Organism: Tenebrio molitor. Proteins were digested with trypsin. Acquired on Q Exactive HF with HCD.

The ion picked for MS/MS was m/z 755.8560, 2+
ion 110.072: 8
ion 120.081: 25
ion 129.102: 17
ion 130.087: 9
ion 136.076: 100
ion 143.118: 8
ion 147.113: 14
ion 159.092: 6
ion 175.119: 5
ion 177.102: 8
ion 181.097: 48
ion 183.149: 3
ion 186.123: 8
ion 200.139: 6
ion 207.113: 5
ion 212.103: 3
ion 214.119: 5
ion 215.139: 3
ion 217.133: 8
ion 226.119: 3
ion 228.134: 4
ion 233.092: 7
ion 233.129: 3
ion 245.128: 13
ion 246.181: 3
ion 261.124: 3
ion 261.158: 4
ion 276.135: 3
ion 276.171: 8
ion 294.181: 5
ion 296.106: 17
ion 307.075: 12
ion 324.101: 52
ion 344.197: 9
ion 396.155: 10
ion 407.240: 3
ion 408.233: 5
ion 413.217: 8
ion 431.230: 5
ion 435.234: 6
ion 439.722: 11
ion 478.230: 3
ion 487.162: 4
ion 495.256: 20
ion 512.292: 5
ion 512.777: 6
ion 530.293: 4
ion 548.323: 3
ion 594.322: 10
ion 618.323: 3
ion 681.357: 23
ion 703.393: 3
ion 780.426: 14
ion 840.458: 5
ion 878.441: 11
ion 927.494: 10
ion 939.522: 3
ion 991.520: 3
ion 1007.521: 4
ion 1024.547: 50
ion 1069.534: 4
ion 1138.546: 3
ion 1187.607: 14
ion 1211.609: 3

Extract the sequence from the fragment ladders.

The neutral mass is 1509.697 Da for the 2+ precursor at m/z 755.8560.

From the C-terminus, the y series, with water plus one proton (19.018) as its origin:
y1 147.113: +128.095 = K
y2 294.181: +147.068 = F
y4 495.256: +201.075 = possibly N + S (order not shown)
y5 594.322: +99.066 = V
y6 681.357: +87.035 = S
y7 780.426: +99.069 = V
y8 927.494: +147.068 = F
y9 1024.547: +97.053 = P
y10 1187.607: +163.060 = Y
Gap from the last y ion to MH+: 323.10 = possibly C(+57.02) + Y (order not shown)

b ions: N-terminus first, starting mass one proton (1.007):
b2 324.101: +323.094 = possibly C(+57.02) + Y (order not shown)
b3 487.162: +163.061 = Y

So far the sequence reads {323.094}YPFVSV{201.075}FK, with masses in place of the unread parts.

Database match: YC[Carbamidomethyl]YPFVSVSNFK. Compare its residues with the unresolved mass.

323.094: YC[Carbamidomethyl], 323.094 by calculation
201.075: SN, 201.075 by calculation
The peptide's calculated mass is 1509.696 Da.

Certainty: confident, 99%
Labelled peaks: 120.081: Imm-F | 129.102: y1-H2O | 130.087: y1-NH3 | 136.076: Imm-Y | 147.113: y1 | 217.133: PF-CO internal | 233.129: YP-CO internal | 245.128: PF internal | 261.124: YP internal | 276.171: y2-H2O | 294.181: y2 | 296.106: a2 | 324.101: b2 | 344.197: PFV internal | 431.230: PFVS internal | 478.230: y4-NH3 | 487.162: b3 | 495.256: y4 | 512.777: y9^2 | 594.322: y5 | 681.357: y6 | 780.426: y7 | 927.494: y8 | 1007.521: y9-NH3 | 1024.547: y9 | 1187.607: y10